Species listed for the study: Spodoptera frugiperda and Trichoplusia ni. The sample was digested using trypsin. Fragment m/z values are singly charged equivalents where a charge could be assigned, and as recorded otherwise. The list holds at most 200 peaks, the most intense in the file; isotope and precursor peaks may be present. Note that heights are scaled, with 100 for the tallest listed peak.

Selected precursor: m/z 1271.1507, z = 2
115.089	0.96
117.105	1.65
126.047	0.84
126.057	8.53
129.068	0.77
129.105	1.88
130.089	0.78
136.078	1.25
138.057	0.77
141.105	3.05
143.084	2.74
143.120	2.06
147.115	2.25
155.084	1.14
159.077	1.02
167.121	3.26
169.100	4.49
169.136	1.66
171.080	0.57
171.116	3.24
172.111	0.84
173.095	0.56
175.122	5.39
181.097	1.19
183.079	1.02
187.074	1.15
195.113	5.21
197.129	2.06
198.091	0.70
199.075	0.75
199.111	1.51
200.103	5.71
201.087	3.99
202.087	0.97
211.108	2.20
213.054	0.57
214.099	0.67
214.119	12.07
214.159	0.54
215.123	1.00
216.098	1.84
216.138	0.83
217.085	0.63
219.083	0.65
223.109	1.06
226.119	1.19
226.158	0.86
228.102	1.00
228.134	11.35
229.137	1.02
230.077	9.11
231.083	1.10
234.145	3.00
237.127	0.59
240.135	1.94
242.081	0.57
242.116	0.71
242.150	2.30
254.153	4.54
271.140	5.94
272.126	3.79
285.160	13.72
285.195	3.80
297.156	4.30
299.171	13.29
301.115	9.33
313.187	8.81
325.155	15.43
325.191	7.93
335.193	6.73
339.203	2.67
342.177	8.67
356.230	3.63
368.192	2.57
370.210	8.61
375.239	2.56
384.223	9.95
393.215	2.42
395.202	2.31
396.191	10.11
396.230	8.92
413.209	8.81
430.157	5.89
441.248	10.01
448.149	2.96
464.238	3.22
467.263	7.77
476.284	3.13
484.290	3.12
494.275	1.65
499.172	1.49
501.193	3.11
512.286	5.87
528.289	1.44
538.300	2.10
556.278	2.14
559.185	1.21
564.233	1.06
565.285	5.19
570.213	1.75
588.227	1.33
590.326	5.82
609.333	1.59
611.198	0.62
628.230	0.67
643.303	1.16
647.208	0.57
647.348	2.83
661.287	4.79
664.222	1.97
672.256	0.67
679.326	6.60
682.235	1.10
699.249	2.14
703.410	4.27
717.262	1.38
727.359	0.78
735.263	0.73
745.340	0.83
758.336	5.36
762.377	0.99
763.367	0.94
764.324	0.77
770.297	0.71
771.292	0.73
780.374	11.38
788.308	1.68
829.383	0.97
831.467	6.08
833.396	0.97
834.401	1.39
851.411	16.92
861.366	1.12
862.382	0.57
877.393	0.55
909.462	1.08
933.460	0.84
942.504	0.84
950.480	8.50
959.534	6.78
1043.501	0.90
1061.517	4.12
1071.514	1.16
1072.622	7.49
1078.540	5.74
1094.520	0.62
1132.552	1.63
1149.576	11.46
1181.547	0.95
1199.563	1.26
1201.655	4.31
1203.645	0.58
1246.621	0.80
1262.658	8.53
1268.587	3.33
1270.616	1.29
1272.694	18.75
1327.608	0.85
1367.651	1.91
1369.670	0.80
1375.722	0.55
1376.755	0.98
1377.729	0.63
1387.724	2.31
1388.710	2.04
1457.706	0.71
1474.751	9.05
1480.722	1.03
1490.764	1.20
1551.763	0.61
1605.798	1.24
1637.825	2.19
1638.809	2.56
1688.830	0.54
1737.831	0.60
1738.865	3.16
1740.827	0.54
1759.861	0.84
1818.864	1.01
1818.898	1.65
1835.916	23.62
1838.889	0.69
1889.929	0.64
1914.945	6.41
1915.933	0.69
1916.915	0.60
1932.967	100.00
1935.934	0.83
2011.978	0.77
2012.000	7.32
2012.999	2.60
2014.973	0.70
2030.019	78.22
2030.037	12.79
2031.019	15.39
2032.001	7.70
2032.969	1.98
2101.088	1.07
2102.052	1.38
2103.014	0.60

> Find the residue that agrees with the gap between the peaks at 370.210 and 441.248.
For a gap of 71.038, the match is alanine (A), with residue mass 71.037.

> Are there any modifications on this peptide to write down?
No, nothing to report.

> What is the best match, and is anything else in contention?
VQAAAAPPPTYSDAELQQLNTSLR
Assignment confidence: very high, 99%

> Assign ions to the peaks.
- y1, 175.122
- y3, 375.239
- y4, 476.284
- y5, 590.326
- y6, 703.410
- y7, 831.467
- y8, 959.534
- y9, 1072.622
- y10, 1201.655
- y12, 1387.724
- y13, 1474.751
- y14, 1637.825
- y15, 1738.865
- y16, 1835.916
- y17, 1932.967
- y18, 2030.019
- y19, 2101.088
- b2, 228.134
- b3, 299.171
- b4, 370.210
- b5, 441.248
- b6, 512.286
- b7, 609.333
- b18, 1838.889
- y8-NH3, 942.504
- y13-NH3, 1457.706
- y16-NH3, 1818.898
- y16-H2O++, 909.462
- y17-H2O, 1914.945
- y18-H2O, 2012.000
- b2-NH3, 211.108
- b6-H2O, 494.275
- a6, 484.290
- p-NH3++, 1262.658
- internal PP, 195.113
- internal QA, 200.103
- internal AE, 201.087
- internal AAA, 214.119
- internal NT, 216.098
- internal AAP, 240.135
- internal LQ, 242.150
- internal QAA, 271.140
- internal QAAA, 342.177
- internal PPPT, 393.215
- internal PPPTY, 556.278
- internal PTYSD, 564.233
- internal PPTYSD, 661.287
- imm Y, 136.078
- internal AAA isotope, 215.123
- b2 isotope, 229.137
- y17-H2O isotope, 1915.933
- y18-H2O isotope, 2012.999
- y18 isotope, 2031.019

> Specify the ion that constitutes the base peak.
m/z 1932.967 corresponds to y17, i.e. the last 17 residues (PPTYSDAELQQLNTSLR), charge 1+.

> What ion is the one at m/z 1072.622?
The peak at m/z 1072.622 is assigned to y9, which represents the last 9 residues (LQQLNTSLR), charge 1+.